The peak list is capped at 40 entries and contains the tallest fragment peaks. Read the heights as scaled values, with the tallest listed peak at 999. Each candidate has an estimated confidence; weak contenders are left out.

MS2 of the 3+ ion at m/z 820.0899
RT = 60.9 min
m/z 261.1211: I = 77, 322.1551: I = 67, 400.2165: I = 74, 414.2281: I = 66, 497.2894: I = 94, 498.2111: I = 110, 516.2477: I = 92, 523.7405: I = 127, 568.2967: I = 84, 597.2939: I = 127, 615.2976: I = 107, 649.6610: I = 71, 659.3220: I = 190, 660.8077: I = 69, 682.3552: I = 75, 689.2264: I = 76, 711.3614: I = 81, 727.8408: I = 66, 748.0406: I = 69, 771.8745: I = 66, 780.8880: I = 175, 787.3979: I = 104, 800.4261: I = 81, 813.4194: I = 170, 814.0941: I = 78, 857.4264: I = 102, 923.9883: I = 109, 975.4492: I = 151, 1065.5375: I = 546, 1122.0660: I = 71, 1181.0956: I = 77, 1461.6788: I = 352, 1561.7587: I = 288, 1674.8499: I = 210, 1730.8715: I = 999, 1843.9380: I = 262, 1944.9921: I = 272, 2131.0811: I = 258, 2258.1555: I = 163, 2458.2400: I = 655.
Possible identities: {"VTQGQTIGLVGSTGLASGPHVC(cam)YR": "fairly confident, 90%"}
Mods: carbamidomethylation on C22; Theoretical neutral mass: 2457.2434 Da; Mass error: +1.8 ppm; Cleavages seen: 11 of 23; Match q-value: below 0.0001; Residues the ladder does not order: V1-T2, G4-Q5, G8-L9, G11-S12, T13-L15, S17-V21, C22-R24
Peak identities:
- 400.2165: internal GQTI
- 498.2111: y3
- 523.7405: y9 2+
- 597.2939: b6-H2O
- 615.2976: b6
- 659.3220: y12 2+
- 711.3614: b7-NH3
- 771.8745: y15-H2O 2+
- 780.8880: y15 2+
- 814.0941: precursor-H2O 3+
- 857.4264: y17-NH3 2+
- 975.4492: y8
- 1065.5375: y21 2+
- 1461.6788: y14
- 1730.8715: y17
- 1843.9380: y18
- 1944.9921: y19
- 2258.1555: y22
- 2458.2400: precursor

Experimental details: Species of origin: Flavobacterium johnsoniae. The study asks what the TamA-like lipoprotein TamL does in the Bacteroidota Flavobacterium johnsoniae, using an IPTG-controlled TamL depletion strain. Cells were grown with IPTG (TamL expressed) or without it (TamL depleted), and outer membrane fractions and outer membrane vesicles were compared by label-free proteomics, with lipidomics and pull-downs as further analyses. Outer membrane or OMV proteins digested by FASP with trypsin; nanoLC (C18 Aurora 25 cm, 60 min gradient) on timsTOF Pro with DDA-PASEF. Sample conditions: medium: CYE medium. Enzyme used for proteolysis: trypsin. The mass spectrometer was timsTOF Pro.